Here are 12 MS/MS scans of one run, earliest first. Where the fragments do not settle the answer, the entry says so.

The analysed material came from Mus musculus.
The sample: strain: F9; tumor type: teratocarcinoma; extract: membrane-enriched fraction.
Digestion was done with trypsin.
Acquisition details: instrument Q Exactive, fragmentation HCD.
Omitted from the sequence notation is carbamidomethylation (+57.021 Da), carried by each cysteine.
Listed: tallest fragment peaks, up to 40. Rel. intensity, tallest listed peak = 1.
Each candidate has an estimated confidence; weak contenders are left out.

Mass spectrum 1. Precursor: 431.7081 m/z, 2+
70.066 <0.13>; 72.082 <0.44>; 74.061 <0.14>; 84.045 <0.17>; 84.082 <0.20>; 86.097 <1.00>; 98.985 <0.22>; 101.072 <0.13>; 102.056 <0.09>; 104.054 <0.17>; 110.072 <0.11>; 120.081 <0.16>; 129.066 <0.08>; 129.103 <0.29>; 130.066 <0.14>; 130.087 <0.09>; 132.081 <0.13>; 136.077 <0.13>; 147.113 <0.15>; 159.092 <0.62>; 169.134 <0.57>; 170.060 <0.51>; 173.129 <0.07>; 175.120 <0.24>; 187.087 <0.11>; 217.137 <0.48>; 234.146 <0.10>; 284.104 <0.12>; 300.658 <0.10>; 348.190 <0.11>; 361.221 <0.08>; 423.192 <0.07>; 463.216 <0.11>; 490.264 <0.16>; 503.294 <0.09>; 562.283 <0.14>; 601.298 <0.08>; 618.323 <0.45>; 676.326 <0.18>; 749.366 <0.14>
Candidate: WNVDNSK
Chance of being right: 99%
Chemical formula: C37H55N11O13 | Bond coverage: 6 of 6 | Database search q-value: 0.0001 | Species: Mus musculus | Order taken from the database: none
Fragment ions: 147.113 is y_1+ +K, 234.146 is y_2+ +S, 348.190 is y_3+ +N, 463.216 is y_4+ +D, 562.283 is y_5+ +V, 676.326 is y_6+ +N, 129.103 is y_1-H2O+, 130.087 is y_1-NH3+, 284.104 is b_2-NH3+, 423.192 is prec-NH3++, 72.082 is V immonium, 84.082 is K-NH3 immonium, 159.092 is W immonium

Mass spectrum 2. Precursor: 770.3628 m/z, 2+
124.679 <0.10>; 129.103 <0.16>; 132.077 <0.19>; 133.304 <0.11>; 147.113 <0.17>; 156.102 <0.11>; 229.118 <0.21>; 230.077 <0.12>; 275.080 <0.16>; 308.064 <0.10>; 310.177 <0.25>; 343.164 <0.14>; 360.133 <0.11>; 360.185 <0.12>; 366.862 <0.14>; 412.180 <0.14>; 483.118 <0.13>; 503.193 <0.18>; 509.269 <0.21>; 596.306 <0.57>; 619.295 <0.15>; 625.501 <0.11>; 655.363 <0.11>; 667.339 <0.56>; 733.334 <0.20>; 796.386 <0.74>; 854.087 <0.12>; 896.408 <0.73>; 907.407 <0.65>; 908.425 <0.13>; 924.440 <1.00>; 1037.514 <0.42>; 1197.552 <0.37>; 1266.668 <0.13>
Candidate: LDNCLQEASAQYK
Chance of being right: 99%
Chemical formula: C64H102N18O24S | Bond coverage: 10 of 12 | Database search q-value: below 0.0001 | Species: Mus musculus | Order taken from the database: L1-D2, A10-Q11
Fragment ions: 147.113 is y_1+ +K, 310.177 is y_2+ +Y, 509.269 is y_4+ +AQ, 596.306 is y_5+ +S, 667.339 is y_6+ +A, 796.386 is y_7+ +E, 924.440 is y_8+ +Q, 1037.514 is y_9+ +L, 1197.552 is y_10+ +C, 229.118 is b_2+ +LD, 343.164 is b_3+ +N, 503.193 is b_4+ +C, 129.103 is y_1-H2O+, 907.407 is y_8-NH3+, 230.077 is int DN, 275.080 is int NC

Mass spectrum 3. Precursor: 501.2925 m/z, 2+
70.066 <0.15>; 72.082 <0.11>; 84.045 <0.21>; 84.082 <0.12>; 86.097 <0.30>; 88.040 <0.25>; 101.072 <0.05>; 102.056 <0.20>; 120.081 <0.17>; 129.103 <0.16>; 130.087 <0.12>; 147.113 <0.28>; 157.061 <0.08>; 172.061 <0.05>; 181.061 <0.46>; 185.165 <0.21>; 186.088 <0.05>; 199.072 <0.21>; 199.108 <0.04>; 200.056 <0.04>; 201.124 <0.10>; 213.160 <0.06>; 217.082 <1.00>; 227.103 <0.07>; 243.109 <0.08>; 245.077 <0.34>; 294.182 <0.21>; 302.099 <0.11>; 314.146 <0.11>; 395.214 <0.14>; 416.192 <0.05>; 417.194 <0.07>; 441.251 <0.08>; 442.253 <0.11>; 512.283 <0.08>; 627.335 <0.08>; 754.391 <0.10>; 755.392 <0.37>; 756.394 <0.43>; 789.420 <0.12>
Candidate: IVPEITAMK
Chance of being right: 90%
Chemical formula: C45H80N10O13S | Bond coverage: 2 of 8 | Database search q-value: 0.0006 | Species: Mus musculus | Order taken from the database: I1-V2, P3-M8
Fragment ions: 147.113 is y_1+ +K, 789.420 is y_7+, 395.214 is y_7++, 213.160 is b_2+ +IV, 129.103 is y_1-H2O+, 130.087 is y_1-NH3+, 185.165 is a_2+, 70.066 is P immonium, 72.082 is V immonium, 84.045 is E-H2O immonium, 84.082 is K-NH3 immonium, 86.097 is L/I immonium, 102.056 is E immonium
Probably mixed in: DEGANAFFK (2+, m/z 499.73): 245.077 is b_2+, 294.182 is y_2+, 302.099 is b_3+, 441.251 is y_3+, 512.283 is y_4+, 754.391 is y_7+

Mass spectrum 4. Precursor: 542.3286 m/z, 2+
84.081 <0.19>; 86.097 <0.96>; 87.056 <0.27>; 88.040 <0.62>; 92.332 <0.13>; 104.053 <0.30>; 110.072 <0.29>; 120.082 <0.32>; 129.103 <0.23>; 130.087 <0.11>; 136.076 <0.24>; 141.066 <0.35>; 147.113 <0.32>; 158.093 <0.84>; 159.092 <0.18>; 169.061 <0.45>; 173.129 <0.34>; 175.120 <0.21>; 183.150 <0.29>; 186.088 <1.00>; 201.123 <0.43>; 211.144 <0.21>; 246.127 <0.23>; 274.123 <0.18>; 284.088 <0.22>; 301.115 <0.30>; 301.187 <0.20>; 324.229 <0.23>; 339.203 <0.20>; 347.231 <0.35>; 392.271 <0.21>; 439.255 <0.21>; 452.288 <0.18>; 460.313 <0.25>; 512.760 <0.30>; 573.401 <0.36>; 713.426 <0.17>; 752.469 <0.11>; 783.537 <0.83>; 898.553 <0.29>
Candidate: NADPILISLK
Chance of being right: 99%
Chemical formula: C49H86N12O15 | Bond coverage: 6 of 9 | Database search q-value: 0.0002 | Species: Mus musculus | Order taken from the database: N1-A2, P4-I5, S8-L9
Fragment ions: 147.113 is y_1+ +K, 347.231 is y_3+ +SL, 460.313 is y_4+ +I, 573.401 is y_5+ +L, 783.537 is y_7+ +PI, 392.271 is y_7++, 898.553 is y_8+ +D, 186.088 is b_2+ +NA, 301.115 is b_3+ +D, 129.103 is y_1-H2O+, 130.087 is y_1-NH3+, 169.061 is b_2-NH3+, 284.088 is b_3-NH3+, 87.056 is a_1+, 158.093 is a_2+, 173.129 is int IS-CO, 183.150 is int PI-CO, 201.123 is int IS, 211.144 is int PI, 324.229 is int PIL, 439.255 is int DPIL, 84.081 is K-NH3 immonium, 86.097 is L/I immonium, 88.040 is D immonium

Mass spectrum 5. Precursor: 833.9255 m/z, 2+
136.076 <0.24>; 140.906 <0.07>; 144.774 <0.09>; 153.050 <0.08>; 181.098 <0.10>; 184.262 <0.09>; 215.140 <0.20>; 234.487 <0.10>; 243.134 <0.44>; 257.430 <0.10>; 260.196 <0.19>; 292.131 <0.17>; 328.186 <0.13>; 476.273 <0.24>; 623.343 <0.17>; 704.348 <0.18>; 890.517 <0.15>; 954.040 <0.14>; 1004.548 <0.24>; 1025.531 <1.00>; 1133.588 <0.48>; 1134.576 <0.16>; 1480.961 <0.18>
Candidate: LEYQENGPLFSELK
Chance of being right: 90%
Chemical formula: C76H115N17O25 | Bond coverage: 6 of 13 | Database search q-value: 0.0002 | Species: Mus musculus | Order taken from the database: L1-E2, Y3-Q4, N6-L9, S11-E12, L13-K14
Fragment ions: 260.196 is y_2+ +LK, 476.273 is y_4+ +SE, 623.343 is y_5+ +F, 1004.548 is y_9+, 1133.588 is y_10+ +E, 243.134 is b_2+ +LE, 704.348 is y_12-NH3++, 215.140 is a_2+, 292.131 is int YQ, 136.076 is Y immonium

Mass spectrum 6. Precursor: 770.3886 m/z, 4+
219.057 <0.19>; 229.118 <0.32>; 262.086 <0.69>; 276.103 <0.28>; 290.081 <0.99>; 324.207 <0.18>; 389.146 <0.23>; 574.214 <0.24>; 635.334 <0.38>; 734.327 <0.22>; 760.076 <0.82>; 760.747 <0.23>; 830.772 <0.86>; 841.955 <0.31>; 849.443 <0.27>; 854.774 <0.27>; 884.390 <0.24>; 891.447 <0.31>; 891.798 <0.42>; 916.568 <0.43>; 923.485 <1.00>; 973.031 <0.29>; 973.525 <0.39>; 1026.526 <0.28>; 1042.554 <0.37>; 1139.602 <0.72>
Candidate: CEVEAPDPVHVYWLLNGVPVQDTERR
Chance of being right: 90%
Chemical formula: C136H208N38O42S | Bond coverage: 7 of 25 | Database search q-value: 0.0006 | Species: Mus musculus | Order taken from the database: C1-E2, E4-A5, P6-D7, P8-H10, W13-R26
Fragment ions: 841.955 is y_14++, 923.485 is y_15++ +Y, 973.031 is y_16++ +V, 1139.602 is y_19++ +PVH, 760.076 is y_19+++, 830.772 is y_21+++ +PD, 290.081 is b_2+ +CE, 389.146 is b_3+ +V, 262.086 is a_2+, 229.118 is int EV, 973.525 is y_16++ isotope

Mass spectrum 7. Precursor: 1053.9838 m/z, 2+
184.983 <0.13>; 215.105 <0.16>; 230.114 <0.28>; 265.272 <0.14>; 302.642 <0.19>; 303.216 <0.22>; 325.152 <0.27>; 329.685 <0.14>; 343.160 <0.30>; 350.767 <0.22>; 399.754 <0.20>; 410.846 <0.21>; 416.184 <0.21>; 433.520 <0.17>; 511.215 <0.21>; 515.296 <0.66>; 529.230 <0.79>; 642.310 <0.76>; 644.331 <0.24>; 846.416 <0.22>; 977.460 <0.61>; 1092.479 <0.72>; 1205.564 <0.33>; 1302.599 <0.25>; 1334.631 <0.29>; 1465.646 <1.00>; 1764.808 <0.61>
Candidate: [+42.0106]-ATQADLMELDMAMEPDRK
Chance of being right: 99%
Chemical formula: C86H143N23O32S3 | Bond coverage: 12 of 17 | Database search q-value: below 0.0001 | Species: Mus musculus | Order taken from the database: A1-T2, A4-D5, A12-M13, P15-D16, R17-K18
Fragment ions: 303.216 is y_2+ +RK, 515.296 is y_4+ +PD, 644.331 is y_5+ +E, 846.416 is y_7+ +AM, 977.460 is y_8+ +M, 1092.479 is y_9+ +D, 1205.564 is y_10+ +L, 1334.631 is y_11+ +E, 1465.646 is y_12+ +M, 1764.808 is y_15+ +ADL, 215.105 is b_2+ +[+42.0106]-AT, 343.160 is b_3+ +Q, 529.230 is b_5+ +AD, 642.310 is b_6+ +L, 325.152 is b_3-H2O+, 511.215 is b_5-H2O+, 230.114 is int TQ

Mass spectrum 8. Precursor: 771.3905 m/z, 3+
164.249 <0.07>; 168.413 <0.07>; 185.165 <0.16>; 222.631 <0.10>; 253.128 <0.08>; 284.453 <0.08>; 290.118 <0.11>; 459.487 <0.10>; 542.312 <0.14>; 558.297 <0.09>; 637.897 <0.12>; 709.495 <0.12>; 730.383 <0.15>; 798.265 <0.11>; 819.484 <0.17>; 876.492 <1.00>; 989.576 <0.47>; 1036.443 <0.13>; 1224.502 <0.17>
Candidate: IVDDCGGAFTMGVIGGGVFQAIK
Chance of being right: 60%
Lower-ranked matches: something unlisted [40%]
Fragment ions: 819.484 is y_8+, 876.492 is y_9+ +G, 989.576 is y_10+ +I, 1036.443 is b_10+, 1224.502 is b_12+ +MG, 185.165 is a_2+, 290.118 is int TMG

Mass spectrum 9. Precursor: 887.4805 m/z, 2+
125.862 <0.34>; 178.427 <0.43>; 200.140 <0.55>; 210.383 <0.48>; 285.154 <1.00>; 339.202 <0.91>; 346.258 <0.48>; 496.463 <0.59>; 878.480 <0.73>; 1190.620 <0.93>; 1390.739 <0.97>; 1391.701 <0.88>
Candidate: QVGVSLTDDLMNQLLK
Chance of being right: 60%
Lower-ranked matches: something unlisted [40%]
Fragment ions: 1190.620 is y_10+, 1390.739 is y_12+ +SL, 285.154 is b_3+ +QVG, 200.140 is a_2+, 878.480 is prec-H2O++

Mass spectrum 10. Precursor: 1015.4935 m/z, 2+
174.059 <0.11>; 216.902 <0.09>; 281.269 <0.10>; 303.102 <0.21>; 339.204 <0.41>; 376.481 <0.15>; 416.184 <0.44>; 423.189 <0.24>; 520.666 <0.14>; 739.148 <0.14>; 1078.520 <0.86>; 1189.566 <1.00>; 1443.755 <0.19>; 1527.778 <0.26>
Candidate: [+42.0106]-MELSPLQPVNENMLMNK
Chance of being right: 90%
Chemical formula: C86H144N22O28S3 | Bond coverage: 5 of 16 | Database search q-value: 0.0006 | Species: Mus musculus | Order taken from the database: P5-Q7, P8-K17
Fragment ions: 1189.566 is y_10+, 1527.778 is y_13+ +PLQ, 174.059 is b_1+ +[+42.0106]-M, 303.102 is b_2+ +E, 416.184 is b_3+ +L, 339.204 is int PLQ

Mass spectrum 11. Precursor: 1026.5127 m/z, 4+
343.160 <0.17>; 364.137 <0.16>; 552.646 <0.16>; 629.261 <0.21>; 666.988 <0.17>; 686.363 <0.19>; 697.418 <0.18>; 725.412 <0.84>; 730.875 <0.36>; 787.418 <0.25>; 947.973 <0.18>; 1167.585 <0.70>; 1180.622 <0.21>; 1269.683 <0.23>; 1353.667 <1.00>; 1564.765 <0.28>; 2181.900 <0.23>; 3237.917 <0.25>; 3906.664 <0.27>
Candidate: RVLPCVPSEEWPNPPTLQEAGLSHTEVLFVQDLTDE
Chance of being right: 60%
Lower-ranked matches: something unlisted [40%]
Fragment ions: 364.137 is y_3+ +TDE, 725.412 is b_6+, 1167.585 is b_10+, 1353.667 is b_11+ +W, 1564.765 is b_13+ +PN, 697.418 is a_6+, 343.160 is int VQD, 629.261 is int PSEEW

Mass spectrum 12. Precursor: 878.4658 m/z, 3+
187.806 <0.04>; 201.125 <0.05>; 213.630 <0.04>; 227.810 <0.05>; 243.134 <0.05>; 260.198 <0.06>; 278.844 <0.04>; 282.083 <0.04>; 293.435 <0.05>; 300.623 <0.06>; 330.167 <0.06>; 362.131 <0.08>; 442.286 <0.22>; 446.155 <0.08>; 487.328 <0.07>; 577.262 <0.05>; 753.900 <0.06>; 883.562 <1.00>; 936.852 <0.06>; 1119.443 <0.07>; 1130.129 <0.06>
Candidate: LESLMGSVDLFSEDNIPSLVNILK
Chance of being right: 60%
Lower-ranked matches: something unlisted [40%]
Fragment ions: 260.198 is y_2+ +LK, 487.328 is y_4+ +NI, 883.562 is y_8+, 442.286 is y_8++, 243.134 is b_2+ +LE, 330.167 is b_3+ +S, 201.125 is int SL, 446.155 is int SEDN